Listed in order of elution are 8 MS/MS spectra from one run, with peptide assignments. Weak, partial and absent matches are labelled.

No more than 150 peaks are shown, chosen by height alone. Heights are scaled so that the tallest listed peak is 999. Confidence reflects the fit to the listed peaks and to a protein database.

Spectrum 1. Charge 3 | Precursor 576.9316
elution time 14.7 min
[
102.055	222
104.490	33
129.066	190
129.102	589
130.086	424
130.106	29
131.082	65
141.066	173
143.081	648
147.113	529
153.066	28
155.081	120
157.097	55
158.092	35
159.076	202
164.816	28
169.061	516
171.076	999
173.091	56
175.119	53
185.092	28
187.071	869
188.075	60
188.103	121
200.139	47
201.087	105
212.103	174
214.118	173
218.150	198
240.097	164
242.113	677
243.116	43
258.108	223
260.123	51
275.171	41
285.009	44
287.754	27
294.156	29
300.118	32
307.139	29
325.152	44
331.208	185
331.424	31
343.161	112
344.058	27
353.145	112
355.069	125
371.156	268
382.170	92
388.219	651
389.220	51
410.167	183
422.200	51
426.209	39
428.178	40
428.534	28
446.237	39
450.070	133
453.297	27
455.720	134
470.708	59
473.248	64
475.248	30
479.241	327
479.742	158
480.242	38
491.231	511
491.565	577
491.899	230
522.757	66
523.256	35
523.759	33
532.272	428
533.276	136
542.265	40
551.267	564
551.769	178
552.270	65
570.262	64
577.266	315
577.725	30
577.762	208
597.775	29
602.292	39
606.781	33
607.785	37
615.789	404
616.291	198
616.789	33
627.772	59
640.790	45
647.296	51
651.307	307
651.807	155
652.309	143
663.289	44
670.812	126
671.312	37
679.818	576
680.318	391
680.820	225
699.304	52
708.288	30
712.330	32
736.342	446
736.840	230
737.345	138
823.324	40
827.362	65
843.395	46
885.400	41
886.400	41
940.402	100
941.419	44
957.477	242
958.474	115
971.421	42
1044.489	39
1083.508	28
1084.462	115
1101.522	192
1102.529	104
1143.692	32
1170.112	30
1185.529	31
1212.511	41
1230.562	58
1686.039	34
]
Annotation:
  147.113 y1
  218.150 y2
  275.171 y3
  388.219 y4
  475.248 y5
  532.272 y6
  647.296 y7
  957.477 y10
  479.241 y10++
  522.757 y11++
  1101.522 y12
  551.267 y12++
  1230.562 y13
  615.789 y13++
  651.307 y14++
  679.818 y15++
  736.342 y16++
  491.231 y16+++
  187.071 b2
  258.108 b3
  371.156 b4
  428.178 b5
  627.772 b14++
  129.102 y1-H2O
  130.086 y1-NH3
  200.139 y2-H2O
  843.395 y9-NH3
  422.200 y9-NH3++
  1083.508 y12-H2O
  542.265 y12-H2O++
  606.781 y13-H2O++
  670.812 y15-H2O++
  169.061 b2-H2O
  240.097 b3-H2O
  353.145 b4-H2O
  410.167 b5-H2O
  102.055 a1
  159.076 a2
  343.161 a4
  129.066 int(GA)
  143.081 int(P(+15.99)G-CO)
  155.081 int(PG)
  157.097 int(AP(+15.99)-CO)
  171.076 int(P(+15.99)G)
  173.091 int(AE-CO)
  185.092 int(AP(+15.99))
  201.087 int(AE)
  242.113 int(GAP(+15.99))
  426.209 int(PGRD)
  570.262 int(PGRDGS)
  130.106 y1-H2O M+1
  188.075 b2 M+1
  243.116 int(GAP(+15.99)) M+1
  389.220 y4 M+1
  479.742 y10++ M+1
  480.242 y10++ M+2
  491.565 y16+++ M+1
  491.899 y16+++ M+2
  523.256 y11++ M+1
  523.759 y11++ M+2
  533.276 y6 M+1
  551.769 y12++ M+1
  552.270 y12++ M+2
  616.291 y13++ M+1
  616.789 y13++ M+2
  651.807 y14++ M+1
  652.309 y14++ M+2
  671.312 y15-H2O++ M+1
  680.318 y15++ M+1
  680.820 y15++ M+2
  736.840 y16++ M+1
  737.345 y16++ M+2
  958.474 y10 M+1
  1102.529 y12 M+1
ID: EGAP(+15.99)GAEGSPGRDGSP(+15.99)GAK (0.90)

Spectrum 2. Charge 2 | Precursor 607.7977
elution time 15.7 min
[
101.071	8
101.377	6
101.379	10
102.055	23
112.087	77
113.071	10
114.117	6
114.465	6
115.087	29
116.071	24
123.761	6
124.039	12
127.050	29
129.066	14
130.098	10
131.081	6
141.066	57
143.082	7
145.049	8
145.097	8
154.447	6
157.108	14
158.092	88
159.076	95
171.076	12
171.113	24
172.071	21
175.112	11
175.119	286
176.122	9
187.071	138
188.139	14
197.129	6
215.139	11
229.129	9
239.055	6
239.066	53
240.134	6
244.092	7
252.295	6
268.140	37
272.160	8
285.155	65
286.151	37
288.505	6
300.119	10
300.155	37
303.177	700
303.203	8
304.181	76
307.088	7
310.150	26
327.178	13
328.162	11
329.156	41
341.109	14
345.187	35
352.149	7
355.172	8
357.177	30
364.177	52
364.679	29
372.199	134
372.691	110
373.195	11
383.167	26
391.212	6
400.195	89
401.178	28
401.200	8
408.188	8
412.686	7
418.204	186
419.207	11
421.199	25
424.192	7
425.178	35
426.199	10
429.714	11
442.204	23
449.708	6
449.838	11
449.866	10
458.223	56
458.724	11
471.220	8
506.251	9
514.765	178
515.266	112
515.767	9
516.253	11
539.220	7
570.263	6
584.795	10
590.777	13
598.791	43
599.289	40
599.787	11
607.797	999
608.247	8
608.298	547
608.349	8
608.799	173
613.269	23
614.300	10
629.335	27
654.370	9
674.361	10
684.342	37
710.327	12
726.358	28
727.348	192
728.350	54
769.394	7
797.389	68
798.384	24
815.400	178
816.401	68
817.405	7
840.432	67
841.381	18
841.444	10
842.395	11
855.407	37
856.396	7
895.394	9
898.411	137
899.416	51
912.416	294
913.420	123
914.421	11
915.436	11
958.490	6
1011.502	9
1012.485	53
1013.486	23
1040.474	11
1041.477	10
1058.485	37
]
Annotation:
  175.119 y1
  303.177 y3
  418.204 y4
  372.691 y7++
  429.714 y8++
  915.436 y9
  458.223 y9++
  514.765 y10++
  187.071 b2
  300.155 b3
  357.177 b4
  471.220 b5
  797.389 b8
  912.416 b9
  1040.474 b11
  157.108 y1-H2O
  158.092 y1-NH3
  229.129 y2-NH3
  286.151 y3-NH3
  400.195 y4-H2O
  401.178 y4-NH3
  614.300 y6-NH3
  726.358 y7-H2O
  727.348 y7-NH3
  364.177 y7-NH3++
  421.199 y8-NH3++
  898.411 y9-NH3
  449.708 y9-NH3++
  1011.502 y10-NH3
  506.251 y10-NH3++
  895.394 b9-NH3
  159.076 a2
  272.160 a3
  769.394 a8
  1012.485 a11
  598.791 precursor-H2O++
  607.797 precursor++
  101.071 int(GA-CO)
  129.066 int(GA)
  143.082 int(P(+15.99)G-CO)
  171.076 int(P(+15.99)G)
  171.113 int(IG)
  172.071 int(GN)
  244.092 int(DGA)
  285.155 int(IGN)
  327.178 int(P(+15.99)GR)
  329.156 int(GRD)
  442.204 int(P(+15.99)GRD)
  570.263 int(P(+15.99)GRDGA)
  102.055 immonium E
  112.087 immonium R-NH3
  176.122 y1 M+1
  304.181 y3 M+1
  364.679 y7-NH3++ M+1
  373.195 y7++ M+1
  401.200 y4-H2O M+1
  419.207 y4 M+1
  458.724 y9++ M+1
  515.266 y10++ M+1
  515.767 y10++ M+2
  599.289 precursor-H2O++ M+1
  599.787 precursor-H2O++ M+2
  608.298 precursor++ M+1
  608.799 precursor++ M+2
  728.350 y7-NH3 M+1
  899.416 y9-NH3 M+1
  913.420 b9 M+1
  914.421 b9 M+2
  1013.486 a11 M+1
  1041.477 b11 M+1
ID: GEIGNP(+15.99)GRDGAR (0.75)

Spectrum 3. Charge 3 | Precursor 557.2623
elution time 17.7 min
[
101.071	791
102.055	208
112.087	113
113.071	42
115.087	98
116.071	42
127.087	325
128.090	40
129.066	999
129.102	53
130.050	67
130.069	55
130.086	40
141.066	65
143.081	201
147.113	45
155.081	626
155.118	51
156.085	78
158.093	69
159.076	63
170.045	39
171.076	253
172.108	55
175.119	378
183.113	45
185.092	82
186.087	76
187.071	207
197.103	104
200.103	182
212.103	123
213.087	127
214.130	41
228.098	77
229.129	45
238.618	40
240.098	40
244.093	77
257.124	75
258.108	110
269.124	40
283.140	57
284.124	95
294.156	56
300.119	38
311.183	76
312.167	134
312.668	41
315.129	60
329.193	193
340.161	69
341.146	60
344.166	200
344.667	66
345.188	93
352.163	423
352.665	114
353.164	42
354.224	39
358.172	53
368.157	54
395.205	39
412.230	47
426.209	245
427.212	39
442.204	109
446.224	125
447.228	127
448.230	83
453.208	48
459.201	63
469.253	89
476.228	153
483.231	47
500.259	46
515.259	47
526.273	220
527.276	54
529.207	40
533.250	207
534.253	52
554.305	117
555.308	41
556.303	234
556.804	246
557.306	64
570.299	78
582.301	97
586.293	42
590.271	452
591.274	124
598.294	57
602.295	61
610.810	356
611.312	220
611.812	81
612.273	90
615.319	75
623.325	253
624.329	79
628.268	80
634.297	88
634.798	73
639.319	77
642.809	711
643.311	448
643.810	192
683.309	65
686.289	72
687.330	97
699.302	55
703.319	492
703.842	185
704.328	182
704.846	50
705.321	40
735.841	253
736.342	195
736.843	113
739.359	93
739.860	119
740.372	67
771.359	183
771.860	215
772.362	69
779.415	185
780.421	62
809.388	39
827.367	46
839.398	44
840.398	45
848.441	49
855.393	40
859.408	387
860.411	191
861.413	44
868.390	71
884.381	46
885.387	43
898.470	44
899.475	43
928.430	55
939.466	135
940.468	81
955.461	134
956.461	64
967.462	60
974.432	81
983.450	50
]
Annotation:
  175.119 y1
  476.228 y4
  238.618 y4++
  533.250 y5
  590.271 y6
  703.319 y7
  352.163 y7++
  859.408 y9
  974.432 y10
  642.809 y13++
  735.841 y15++
  771.359 y16++
  129.066 b2
  200.103 b3
  257.124 b4
  868.390 b10
  967.462 b11
  158.093 y1-NH3
  459.201 y4-NH3
  686.289 y7-NH3
  634.297 y13-NH3++
  368.157 b5-H2O
  340.161 b8-NH3++
  101.071 a2
  172.108 a3
  229.129 a4
  840.398 a10
  939.466 a11
  115.087 int(AA-CO)
  127.087 int(PG-CO)
  143.081 int(AA)
  155.081 int(PG)
  159.076 int(GE-CO)
  171.076 int(P(+15.99)G)
  187.071 int(GE)
  214.130 int(GR)
  228.098 int(P(+15.99)GG)
  240.098 int(AGE-H2O)
  258.108 int(AGE)
  284.124 int(GEP)
  311.183 int(PGR)
  341.146 int(GEPG)
  426.209 int(PGRD)
  483.231 int(PGRDG)
  529.207 int(P(+15.99)GGP(+15.99)GM)
  582.301 int(PGRDGV)
  102.055 immonium E
  112.087 immonium R-NH3
  128.090 int(PG-CO) M+1
  130.069 b2 M+1
  156.085 int(PG) M+1
  352.665 y7++ M+1
  353.164 y7++ M+2
  427.212 int(PGRD) M+1
  534.253 y5 M+1
  591.274 y6 M+1
  634.798 y13-NH3++ M+1
  643.311 y13++ M+1
  643.810 y13++ M+2
  704.328 y7 M+1
  736.342 y15++ M+1
  736.843 y15++ M+2
  771.860 y16++ M+1
  772.362 y16++ M+2
  860.411 y9 M+1
  861.413 y9 M+2
  940.468 a11 M+1
ID: GAAGEPGRDGVP(+15.99)GGP(+15.99)GMR (0.70)

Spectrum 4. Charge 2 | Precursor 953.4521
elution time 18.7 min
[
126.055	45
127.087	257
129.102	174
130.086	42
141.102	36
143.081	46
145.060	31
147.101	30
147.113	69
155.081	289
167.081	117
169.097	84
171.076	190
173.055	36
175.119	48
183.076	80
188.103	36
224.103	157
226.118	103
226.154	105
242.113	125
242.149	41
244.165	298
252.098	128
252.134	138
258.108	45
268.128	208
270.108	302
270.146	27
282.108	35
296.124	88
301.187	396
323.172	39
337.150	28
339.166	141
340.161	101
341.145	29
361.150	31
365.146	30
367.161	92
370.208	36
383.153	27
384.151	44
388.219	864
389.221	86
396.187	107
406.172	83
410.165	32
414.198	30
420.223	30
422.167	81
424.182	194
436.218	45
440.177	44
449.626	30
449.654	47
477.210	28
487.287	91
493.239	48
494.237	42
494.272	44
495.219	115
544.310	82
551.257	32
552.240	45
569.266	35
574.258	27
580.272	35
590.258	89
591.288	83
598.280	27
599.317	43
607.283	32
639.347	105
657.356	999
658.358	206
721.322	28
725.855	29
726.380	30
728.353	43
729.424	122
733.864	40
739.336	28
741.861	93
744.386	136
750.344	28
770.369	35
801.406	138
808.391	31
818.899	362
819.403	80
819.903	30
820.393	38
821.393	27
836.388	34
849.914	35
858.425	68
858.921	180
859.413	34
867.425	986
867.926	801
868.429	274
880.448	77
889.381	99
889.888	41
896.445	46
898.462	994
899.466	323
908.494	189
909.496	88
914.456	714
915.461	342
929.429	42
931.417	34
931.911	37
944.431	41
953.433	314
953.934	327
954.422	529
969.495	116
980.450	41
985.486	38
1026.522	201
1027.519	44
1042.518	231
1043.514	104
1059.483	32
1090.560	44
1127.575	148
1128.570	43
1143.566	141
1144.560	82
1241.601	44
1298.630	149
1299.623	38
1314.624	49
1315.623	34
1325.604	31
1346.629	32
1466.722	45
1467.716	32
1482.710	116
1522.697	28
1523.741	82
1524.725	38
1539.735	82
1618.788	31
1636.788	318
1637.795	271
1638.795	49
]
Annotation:
  147.113 y1
  244.165 y2
  301.187 y3
  388.219 y4
  487.287 y5
  544.310 y6
  657.356 y7
  744.386 y8
  801.406 y9
  898.462 y10
  969.495 y11
  1026.522 y12
  1127.575 y13
  1241.601 y14
  1298.630 y15
  1482.710 y17
  741.861 y17++
  1539.735 y18
  770.369 y18++
  1636.788 y19
  818.899 y19++
  867.425 y20++
  173.055 b2
  270.108 b3
  367.161 b4
  424.182 b5
  129.102 y1-H2O
  130.086 y1-NH3
  226.154 y2-H2O
  370.208 y4-H2O
  639.347 y7-H2O
  726.380 y8-H2O
  880.448 y10-H2O
  1522.697 y18-NH3
  1618.788 y19-H2O
  858.425 y20-H2O++
  252.098 b3-H2O
  406.172 b5-H2O
  590.258 b7-H2O
  145.060 a2
  242.113 a3
  339.166 a4
  396.187 a5
  127.087 int(GP-CO)
  141.102 int(AP-CO)
  143.081 int(GP(+15.99)-CO)
  155.081 int(GP)
  169.097 int(AP)
  171.076 int(GP(+15.99))
  226.118 int(GAP)
  252.134 int(GPP)
  258.108 int(GSP(+15.99))
  268.128 int(PGP(+15.99))
  270.146 int(P(+15.99)GV)
  414.198 int(P(+15.99)GVSG)
  436.218 int(PPGP(+15.99)A)
  493.239 int(PPGP(+15.99)AG)
  389.221 y4 M+1
  658.358 y7 M+1
  819.403 y19++ M+1
  819.903 y19++ M+2
  867.926 y20++ M+1
  868.429 y20++ M+2
  899.466 y10 M+1
  1027.519 y12 M+1
  1128.570 y13 M+1
  1299.623 y15 M+1
  1637.795 y19 M+1
  1638.795 y19 M+2
ID: DGPPGP(+15.99)AGNTGAPGSP(+15.99)GVSGPK (0.50) / DGPP(+15.99)GPAGNTGAPGSP(+15.99)GVSGPK (0.20)
The site of the modification is ambiguous.

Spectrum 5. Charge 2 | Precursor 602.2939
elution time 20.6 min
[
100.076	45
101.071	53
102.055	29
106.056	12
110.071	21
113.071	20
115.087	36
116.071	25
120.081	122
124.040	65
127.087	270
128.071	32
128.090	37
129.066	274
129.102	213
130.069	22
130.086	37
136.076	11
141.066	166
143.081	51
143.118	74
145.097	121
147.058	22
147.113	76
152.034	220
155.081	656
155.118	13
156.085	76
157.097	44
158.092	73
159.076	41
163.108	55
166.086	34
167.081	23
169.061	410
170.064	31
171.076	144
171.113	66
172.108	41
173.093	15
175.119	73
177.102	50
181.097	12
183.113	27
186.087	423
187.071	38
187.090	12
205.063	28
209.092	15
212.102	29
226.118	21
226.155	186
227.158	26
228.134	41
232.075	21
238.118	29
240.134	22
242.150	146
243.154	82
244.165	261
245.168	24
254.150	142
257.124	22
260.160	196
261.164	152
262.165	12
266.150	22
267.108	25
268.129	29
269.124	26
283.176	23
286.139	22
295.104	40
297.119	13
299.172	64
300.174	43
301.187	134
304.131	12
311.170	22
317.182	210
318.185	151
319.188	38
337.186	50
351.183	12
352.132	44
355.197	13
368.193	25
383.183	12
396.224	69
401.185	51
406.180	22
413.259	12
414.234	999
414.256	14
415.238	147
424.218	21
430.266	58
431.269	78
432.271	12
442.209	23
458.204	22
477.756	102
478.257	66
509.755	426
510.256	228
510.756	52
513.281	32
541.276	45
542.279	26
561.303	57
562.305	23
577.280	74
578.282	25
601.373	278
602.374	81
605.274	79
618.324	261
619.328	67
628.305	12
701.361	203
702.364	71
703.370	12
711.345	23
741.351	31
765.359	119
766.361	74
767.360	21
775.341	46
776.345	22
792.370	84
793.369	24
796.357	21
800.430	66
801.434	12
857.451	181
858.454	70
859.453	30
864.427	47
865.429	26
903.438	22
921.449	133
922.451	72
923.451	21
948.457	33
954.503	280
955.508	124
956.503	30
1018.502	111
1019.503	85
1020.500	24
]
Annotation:
  147.113 y1
  244.165 y2
  301.187 y3
  414.234 y4
  561.303 y5
  618.324 y6
  765.359 y7
  383.183 y7++
  864.427 y8
  921.449 y9
  1018.502 y10
  509.755 y10++
  186.087 b2
  129.102 y1-H2O
  130.086 y1-NH3
  226.155 y2-H2O
  283.176 y3-H2O
  396.224 y4-H2O
  701.361 y7-CH4SO
  351.183 y7-CH4SO++
  800.430 y8-CH4SO
  857.451 y9-CH4SO
  954.503 y10-CH4SO
  477.756 y10-CH4SO++
  169.061 b2-NH3
  158.092 a2
  254.150 int(PGV)
  268.129 int(P(+15.99)GP)
  304.131 int(GVM(+15.99))
  352.132 int(M(+15.99)GF)
  401.185 int(PGVM(+15.99))
  458.204 int(PGVM(+15.99)G)
  605.274 int(PGVM(+15.99)GF)
  101.071 immonium Q
  120.081 immonium F
  170.064 b2-NH3 M+1
  187.090 b2 M+1
  227.158 y2-H2O M+1
  245.168 y2 M+1
  415.238 y4 M+1
  478.257 y10-CH4SO++ M+1
  510.256 y10++ M+1
  510.756 y10++ M+2
  562.305 y5 M+1
  619.328 y6 M+1
  702.364 y7-CH4SO M+1
  703.370 y7-CH4SO M+2
  766.361 y7 M+1
  767.360 y7 M+2
  801.434 y8-CH4SO M+1
  858.454 y9-CH4SO M+1
  859.453 y9-CH4SO M+2
  865.429 y8 M+1
  922.451 y9 M+1
  923.451 y9 M+2
  955.508 y10-CH4SO M+1
  956.503 y10-CH4SO M+2
  1019.503 y10 M+1
  1020.500 y10 M+2
ID: GQPGVM(+15.99)GFP(+15.99)GPK (0.70)

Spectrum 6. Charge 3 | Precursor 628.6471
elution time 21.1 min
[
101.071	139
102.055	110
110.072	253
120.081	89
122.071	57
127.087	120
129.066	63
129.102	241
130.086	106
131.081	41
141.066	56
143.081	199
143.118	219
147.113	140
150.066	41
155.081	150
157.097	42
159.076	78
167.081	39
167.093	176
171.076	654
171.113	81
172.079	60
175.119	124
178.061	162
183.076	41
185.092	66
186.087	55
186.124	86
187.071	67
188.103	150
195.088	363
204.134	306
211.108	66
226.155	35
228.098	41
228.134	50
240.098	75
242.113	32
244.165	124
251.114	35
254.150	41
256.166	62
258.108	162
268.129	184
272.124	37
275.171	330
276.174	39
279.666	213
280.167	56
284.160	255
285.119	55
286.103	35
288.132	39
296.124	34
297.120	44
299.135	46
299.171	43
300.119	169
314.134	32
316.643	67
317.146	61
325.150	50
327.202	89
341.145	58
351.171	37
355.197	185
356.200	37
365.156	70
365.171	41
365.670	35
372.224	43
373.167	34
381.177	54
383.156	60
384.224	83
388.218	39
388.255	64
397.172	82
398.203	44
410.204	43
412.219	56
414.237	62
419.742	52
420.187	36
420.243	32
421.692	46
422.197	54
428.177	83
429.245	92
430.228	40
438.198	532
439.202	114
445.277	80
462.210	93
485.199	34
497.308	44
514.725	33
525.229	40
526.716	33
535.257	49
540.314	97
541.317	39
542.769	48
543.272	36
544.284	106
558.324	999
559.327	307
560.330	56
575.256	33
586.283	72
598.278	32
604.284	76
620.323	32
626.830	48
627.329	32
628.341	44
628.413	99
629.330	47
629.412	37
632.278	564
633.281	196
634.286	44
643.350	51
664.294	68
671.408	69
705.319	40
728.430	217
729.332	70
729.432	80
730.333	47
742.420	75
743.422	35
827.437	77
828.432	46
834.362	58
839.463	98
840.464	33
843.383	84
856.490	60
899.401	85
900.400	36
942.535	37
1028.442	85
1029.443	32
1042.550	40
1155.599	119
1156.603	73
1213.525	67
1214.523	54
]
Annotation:
  147.113 y1
  204.134 y2
  275.171 y3
  388.255 y4
  445.277 y5
  558.324 y6
  279.666 y6++
  671.408 y7
  728.430 y8
  856.490 y9
  1042.550 y11
  1155.599 y12
  626.830 y13++
  195.088 b2
  365.156 b4
  462.210 b5
  575.256 b6
  288.132 b6++
  632.278 b7
  316.643 b7++
  729.332 b8
  365.171 b8++
  421.692 b9++
  899.401 b10
  1028.442 b11
  514.725 b11++
  1213.525 b13
  129.102 y1-H2O
  130.086 y1-NH3
  186.124 y2-H2O
  839.463 y9-NH3
  167.093 a2
  604.284 a7
  268.129 int(P(+15.99)GP)
  284.160 int(GLP(+15.99))
  299.171 int(QGL)
  300.119 int(P(+15.99)GE)
  325.150 int(GPP(+15.99)G)
  355.197 int(P(+15.99)GLA)
  381.177 int(P(+15.99)GPP(+15.99))
  397.172 int(PP(+15.99)GE)
  412.219 int(QGLP(+15.99))
  428.177 int(P(+15.99)GEQ)
  438.198 int(P(+15.99)GPP(+15.99)G)
  485.199 int(P(+15.99)GEQG)
  525.229 int(PP(+15.99)GEQ)
  101.071 immonium Q
  102.055 immonium E
  110.072 immonium H
  276.174 y3 M+1
  280.167 y6++ M+1
  356.200 int(P(+15.99)GLA) M+1
  365.670 b8++ M+1
  439.202 int(P(+15.99)GPP(+15.99)G) M+1
  559.327 y6 M+1
  560.330 y6 M+2
  627.329 y13++ M+1
  633.281 b7 M+1
  634.286 b7 M+2
  729.432 y8 M+1
  730.333 b8 M+1
  840.464 y9-NH3 M+1
  900.400 b10 M+1
  1029.443 b11 M+1
  1156.603 y12 M+1
  1214.523 b13 M+1
ID: GHP(+15.99)GPP(+15.99)GPP(+15.99)GEQGLP(+15.99)GLAGK (0.75)

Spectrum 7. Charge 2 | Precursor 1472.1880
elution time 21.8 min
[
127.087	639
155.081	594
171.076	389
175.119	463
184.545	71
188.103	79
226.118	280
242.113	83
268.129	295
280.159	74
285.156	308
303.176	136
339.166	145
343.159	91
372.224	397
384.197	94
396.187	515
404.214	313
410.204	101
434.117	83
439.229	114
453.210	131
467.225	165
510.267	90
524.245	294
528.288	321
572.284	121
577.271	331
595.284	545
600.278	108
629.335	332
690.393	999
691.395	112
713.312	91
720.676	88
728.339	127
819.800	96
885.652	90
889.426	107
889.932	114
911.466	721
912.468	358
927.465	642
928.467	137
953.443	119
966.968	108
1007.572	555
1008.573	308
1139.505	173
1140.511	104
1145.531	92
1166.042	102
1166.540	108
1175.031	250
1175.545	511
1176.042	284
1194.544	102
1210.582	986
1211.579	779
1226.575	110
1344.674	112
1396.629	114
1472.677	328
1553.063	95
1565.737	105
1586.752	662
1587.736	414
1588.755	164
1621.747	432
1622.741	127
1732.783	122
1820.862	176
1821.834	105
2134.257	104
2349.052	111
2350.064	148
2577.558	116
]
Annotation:
  175.119 y1
  303.176 y3
  528.288 y6
  629.335 y7
  911.466 y10
  1210.582 y13
  1396.629 y15
  1621.747 y18
  2349.052 y25
  1175.031 y25++
  155.081 b2
  268.129 b3
  396.187 b5
  467.225 b6
  524.245 b7
  595.284 b8
  1194.544 b14
  1732.783 y19-NH3
  1166.042 y25-H2O++
  577.271 b8-H2O
  1586.752 b19-H2O
  1587.736 b19-NH3
  127.087 a2
  439.229 a6
  171.076 int(P(+15.99)G)
  226.118 int(PQ)
  242.113 int(P(+15.99)GA)
  339.166 int(PP(+15.99)GA)
  410.204 int(PP(+15.99)GAA)
  453.210 int(P(+15.99)GPQG)
  600.278 int(P(+15.99)GPQGF)
  912.468 y10 M+1
  1166.540 y25-H2O++ M+1
  1211.579 y13 M+1
  1622.741 y18 M+1
  2350.064 y25 M+1
ID: GPP(+15.99)GAAGAP(+15.99)GPQGFQGPAGEP(+15.99)GEPGQTGPAGAR (0.20) / GPP(+15.99)GAAGAP(+15.99)GPQGFQGPAGEPGEP(+15.99)GQTGPAGAR (0.15)
The site of the modification is ambiguous.

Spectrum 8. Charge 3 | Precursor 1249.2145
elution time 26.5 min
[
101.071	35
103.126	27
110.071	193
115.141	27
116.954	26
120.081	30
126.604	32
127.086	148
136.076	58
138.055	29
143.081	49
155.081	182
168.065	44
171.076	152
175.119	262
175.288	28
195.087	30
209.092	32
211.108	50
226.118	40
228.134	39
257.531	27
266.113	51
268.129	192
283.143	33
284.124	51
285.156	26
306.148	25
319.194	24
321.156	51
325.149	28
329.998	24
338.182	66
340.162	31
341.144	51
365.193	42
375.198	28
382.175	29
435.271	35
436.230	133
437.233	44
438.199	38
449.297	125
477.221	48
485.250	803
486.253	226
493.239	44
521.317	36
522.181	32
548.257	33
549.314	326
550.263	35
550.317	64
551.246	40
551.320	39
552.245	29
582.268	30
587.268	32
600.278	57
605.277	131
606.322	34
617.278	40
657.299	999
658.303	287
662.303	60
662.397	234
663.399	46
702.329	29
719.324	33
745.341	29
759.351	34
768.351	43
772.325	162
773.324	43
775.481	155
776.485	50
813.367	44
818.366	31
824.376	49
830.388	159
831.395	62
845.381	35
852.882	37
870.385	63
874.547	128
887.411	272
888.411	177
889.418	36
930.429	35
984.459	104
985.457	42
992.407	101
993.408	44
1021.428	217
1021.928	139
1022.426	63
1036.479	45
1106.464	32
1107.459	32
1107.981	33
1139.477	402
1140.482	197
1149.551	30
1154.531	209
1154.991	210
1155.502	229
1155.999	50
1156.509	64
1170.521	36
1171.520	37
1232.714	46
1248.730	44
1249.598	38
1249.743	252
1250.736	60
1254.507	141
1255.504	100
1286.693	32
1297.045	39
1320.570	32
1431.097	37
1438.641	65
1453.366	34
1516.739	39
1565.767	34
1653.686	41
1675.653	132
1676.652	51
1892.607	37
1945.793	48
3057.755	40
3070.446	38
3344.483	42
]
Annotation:
  175.119 y1
  338.182 y2
  485.250 y3
  600.278 y4
  657.299 y5
  772.325 y6
  992.407 y8
  1139.477 y9
  1254.507 y10
  1675.653 y15
  1021.428 y19++
  1106.464 y21++
  1154.991 y22++
  155.081 b2
  283.143 b3
  340.162 b4
  477.221 b5
  605.277 b6
  662.303 b7
  759.351 b8
  830.388 b9
  887.411 b10
  984.459 b11
  1154.531 b13
  719.324 b16++
  824.376 b18++
  852.882 b19++
  321.156 y2-NH3
  582.268 y4-H2O
  266.113 b3-NH3
  587.268 b6-H2O
  813.367 b9-NH3
  870.385 b10-NH3
  127.086 a2
  143.081 int(P(+15.99)G-CO)
  171.076 int(P(+15.99)G)
  195.087 int(GH)
  211.108 int(PP(+15.99))
  226.118 int(PQ)
  268.129 int(GPP(+15.99))
  284.124 int(P(+15.99)GP(+15.99))
  325.149 int(GPP(+15.99)G)
  341.144 int(GP(+15.99)P(+15.99)G)
  438.199 int(P(+15.99)GPP(+15.99)G)
  493.239 int(PAGPP(+15.99)G)
  548.257 int(PQGHQ)
  551.246 int(PP(+15.99)GP(+15.99)P(+15.99)G)
  101.071 immonium Q
  110.071 immonium H
  120.081 immonium F
  136.076 immonium Y
  486.253 y3 M+1
  552.245 int(PP(+15.99)GP(+15.99)P(+15.99)G) M+1
  658.303 y5 M+1
  773.324 y6 M+1
  831.395 b9 M+1
  888.411 b10 M+1
  889.418 b10 M+2
  985.457 b11 M+1
  993.408 y8 M+1
  1021.928 y19++ M+1
  1022.426 y19++ M+2
  1140.482 y9 M+1
  1155.502 y22++ M+1
  1155.999 y22++ M+2
  1156.509 y22++ M+3
  1255.504 y10 M+1
  1676.652 y15 M+1
ID: GPQGHQGPAGPP(+15.99)GP(+15.99)P(+15.99)GPP(+15.99)GPP(+15.99)GVSGGGYDFGYDGDFYR (0.70)

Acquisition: Sample from Homo sapiens. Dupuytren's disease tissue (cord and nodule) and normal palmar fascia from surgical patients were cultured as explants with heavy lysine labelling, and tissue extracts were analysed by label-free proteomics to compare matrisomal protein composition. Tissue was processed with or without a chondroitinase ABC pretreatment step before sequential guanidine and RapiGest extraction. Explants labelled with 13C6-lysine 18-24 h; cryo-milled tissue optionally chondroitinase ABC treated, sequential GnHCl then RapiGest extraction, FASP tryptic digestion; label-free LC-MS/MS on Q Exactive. Recorded for this sample: material: normal palmar fascia explant tissue; clinical group: normal (carpal tunnel surgery control). The digestion used trypsin. Instrument of acquisition: Q Exactive.